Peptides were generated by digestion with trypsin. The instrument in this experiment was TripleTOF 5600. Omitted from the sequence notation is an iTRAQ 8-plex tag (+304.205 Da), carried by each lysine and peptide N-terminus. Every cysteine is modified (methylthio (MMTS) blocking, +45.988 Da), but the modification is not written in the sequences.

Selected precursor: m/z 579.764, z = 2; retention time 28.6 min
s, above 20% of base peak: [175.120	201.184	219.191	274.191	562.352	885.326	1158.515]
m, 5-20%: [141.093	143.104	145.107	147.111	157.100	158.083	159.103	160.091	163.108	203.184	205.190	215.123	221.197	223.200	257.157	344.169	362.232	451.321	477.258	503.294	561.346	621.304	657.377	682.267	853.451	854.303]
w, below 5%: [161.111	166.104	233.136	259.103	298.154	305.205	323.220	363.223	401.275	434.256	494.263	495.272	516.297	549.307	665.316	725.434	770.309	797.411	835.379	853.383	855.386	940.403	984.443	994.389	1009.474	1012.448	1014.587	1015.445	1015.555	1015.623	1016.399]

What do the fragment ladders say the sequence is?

The neutral mass of the precursor (m/z 579.764, 2+) is 1157.513 Da.

y ladder (C-terminus first), start = water + proton (19.018):
y1 175.120: +156.102 = R
y2 274.191: +99.071 = V
y ion 682.267: +408.076 = an unresolved gap
Delta mass, final y ion to intact peptide (MH+): 476.25 = a gap that fits D + G, after taking off the terminal +304.21 (order open)

From the N-terminus, the b series, with one proton (1.007) as its origin:
b1 362.232: +361.225 = G with the terminal +304.21
b2 477.258: +115.026 = D
b4 621.304: +144.046 = a gap that fits G + S (order open)
b5 770.309: +149.005 = C(+45.99)
b6 885.326: +115.017 = D
Subtract the last b ion from the whole peptide (MH+, less water): 255.18 = a gap that fits R + V (order open)

The steps fix GD<gap 144.046>CDVR, where a mass stands for residues that they leave open.

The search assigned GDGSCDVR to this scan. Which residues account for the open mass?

The gap of 144.046 is GS, calculated 144.053.
Calculated mass 1157.511 Da; observed 1157.513 Da.

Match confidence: 98%
Peaks accounted for:
* 175.12 = y1
* 274.19 = y2
* 682.27 = y6
* 362.23 = b1
* 477.26 = b2
* 621.30 = b4
* 770.31 = b5
* 885.33 = b6
* 257.16 = y2-NH3
* 1158.52 = p